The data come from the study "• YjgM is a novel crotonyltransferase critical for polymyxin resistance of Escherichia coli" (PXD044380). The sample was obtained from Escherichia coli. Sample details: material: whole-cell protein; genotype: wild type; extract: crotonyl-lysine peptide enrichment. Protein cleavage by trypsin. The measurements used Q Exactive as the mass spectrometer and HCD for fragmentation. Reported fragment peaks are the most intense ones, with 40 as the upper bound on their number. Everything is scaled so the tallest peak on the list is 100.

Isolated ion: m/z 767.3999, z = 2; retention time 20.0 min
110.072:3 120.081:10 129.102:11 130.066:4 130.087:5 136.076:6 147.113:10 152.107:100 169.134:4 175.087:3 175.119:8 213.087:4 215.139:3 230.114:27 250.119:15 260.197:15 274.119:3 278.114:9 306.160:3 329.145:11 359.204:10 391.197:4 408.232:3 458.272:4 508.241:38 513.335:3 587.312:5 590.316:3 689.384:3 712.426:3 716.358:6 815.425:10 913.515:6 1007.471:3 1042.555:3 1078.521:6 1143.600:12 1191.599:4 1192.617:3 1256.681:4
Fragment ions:
y2: 230.11
b10: 1078.52
b11: 1191.60
y2-NH3: 213.09
imm H: 110.07
b9: 1007.47
Call: AHVK[Crotonyl]GESTEALLPN - weak
Observed mass: 1532.785 Da